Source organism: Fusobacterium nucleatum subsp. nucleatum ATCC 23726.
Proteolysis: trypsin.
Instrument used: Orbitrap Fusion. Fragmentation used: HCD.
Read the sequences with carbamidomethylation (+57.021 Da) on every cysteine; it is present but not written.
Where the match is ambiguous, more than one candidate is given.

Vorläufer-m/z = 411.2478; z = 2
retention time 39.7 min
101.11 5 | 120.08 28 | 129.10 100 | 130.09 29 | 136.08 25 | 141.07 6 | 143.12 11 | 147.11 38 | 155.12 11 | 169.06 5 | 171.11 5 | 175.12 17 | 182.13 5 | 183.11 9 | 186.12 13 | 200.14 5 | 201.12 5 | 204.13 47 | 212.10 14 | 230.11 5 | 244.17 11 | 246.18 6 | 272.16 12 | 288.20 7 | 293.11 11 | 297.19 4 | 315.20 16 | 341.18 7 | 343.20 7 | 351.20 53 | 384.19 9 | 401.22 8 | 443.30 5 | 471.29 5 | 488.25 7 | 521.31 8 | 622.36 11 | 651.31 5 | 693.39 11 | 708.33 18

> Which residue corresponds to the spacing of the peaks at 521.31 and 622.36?
Taking the difference yields 101.05, in agreement with threonine (T), residue mass 101.05.

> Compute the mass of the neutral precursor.
Multiplying (m/z − 1.00728) by 2 gives a neutral mass of 820.481 Da.

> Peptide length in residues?
Length: 8 residues.

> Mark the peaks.
147.11 → y1+ +K
204.13 → y2+ +G
351.20 → y3+ +F
521.31 → y5+ +GI
622.36 → y6+ +T
693.39 → y7+ +A
200.14 → b2+ +KA
471.29 → b5+ +TGI
129.10 → y1-H2O+
130.09 → y1-NH3+
186.12 → y2-H2O+
182.13 → b2-H2O+
183.11 → b2-NH3+
341.18 → b4-NH3+
101.11 → a1+
443.30 → a5+
143.12 → internal GI-CO
171.11 → internal GI
212.10 → internal ATG-H2O
230.11 → internal ATG
272.16 → internal TGI
343.20 → internal ATGI
120.08 → imm. F

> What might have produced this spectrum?
1. KATGIFGK [firm, 99%]